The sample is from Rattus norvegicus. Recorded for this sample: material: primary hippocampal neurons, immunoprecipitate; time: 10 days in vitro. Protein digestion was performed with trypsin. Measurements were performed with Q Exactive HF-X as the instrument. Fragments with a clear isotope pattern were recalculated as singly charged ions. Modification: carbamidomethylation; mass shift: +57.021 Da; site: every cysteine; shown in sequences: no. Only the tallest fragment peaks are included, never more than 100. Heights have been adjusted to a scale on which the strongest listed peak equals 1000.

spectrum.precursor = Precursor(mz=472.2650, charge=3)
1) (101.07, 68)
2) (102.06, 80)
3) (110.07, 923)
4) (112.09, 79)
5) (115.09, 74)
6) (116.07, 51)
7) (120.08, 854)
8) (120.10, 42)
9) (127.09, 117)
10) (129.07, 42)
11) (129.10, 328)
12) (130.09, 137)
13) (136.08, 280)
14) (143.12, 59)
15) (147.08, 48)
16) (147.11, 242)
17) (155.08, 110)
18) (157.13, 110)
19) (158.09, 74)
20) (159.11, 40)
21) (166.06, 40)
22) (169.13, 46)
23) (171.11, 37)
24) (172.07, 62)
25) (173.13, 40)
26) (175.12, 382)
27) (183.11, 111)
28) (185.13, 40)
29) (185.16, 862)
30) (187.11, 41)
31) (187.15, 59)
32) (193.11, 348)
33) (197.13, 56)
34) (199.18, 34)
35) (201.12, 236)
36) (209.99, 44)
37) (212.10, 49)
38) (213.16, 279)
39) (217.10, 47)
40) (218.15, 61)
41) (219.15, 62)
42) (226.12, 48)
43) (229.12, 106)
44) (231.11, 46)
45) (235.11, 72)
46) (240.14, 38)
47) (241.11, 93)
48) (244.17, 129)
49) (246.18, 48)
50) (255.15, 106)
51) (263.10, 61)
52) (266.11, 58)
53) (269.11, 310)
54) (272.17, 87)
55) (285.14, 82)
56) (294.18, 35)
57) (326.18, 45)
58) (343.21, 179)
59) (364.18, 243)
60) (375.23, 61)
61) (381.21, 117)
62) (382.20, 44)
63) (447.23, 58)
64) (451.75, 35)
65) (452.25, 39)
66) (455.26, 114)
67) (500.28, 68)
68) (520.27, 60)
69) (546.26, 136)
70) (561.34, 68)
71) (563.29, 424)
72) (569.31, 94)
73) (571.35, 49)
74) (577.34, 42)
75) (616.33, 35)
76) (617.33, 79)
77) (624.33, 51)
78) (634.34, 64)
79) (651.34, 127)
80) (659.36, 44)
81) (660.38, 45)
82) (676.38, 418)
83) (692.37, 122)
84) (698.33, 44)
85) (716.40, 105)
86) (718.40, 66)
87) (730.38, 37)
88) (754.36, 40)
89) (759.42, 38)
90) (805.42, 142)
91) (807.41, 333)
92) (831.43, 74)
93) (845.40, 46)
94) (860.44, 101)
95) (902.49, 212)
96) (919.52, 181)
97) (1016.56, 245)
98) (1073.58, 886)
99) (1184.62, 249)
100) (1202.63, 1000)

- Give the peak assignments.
  - y1, 175.12
- y2, 272.17
- y3, 343.21
- y5, 569.31
- y8, 919.52
- y9, 1016.56
- y10, 1073.58
- y11, 1202.63
- y12 2+, 651.34
- b2, 213.16
- y1-NH3, 158.09
- y2-NH3, 255.15
- y7-NH3, 805.42
- y8-NH3, 902.49
- y8-NH3 2+, 451.75
- y9-NH3 2+, 500.28
- y11-H2O, 1184.62
- b4-H2O, 381.21
- a2, 185.16
- Imm-E, 102.06
- Imm-R-NH3, 112.09
- y8-NH3 2+ isotope, 452.25

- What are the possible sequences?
  LVEGPPPRPEAPR [0.99]

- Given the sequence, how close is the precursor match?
  m/z (calc) = 472.2649; error = +0.2 ppm.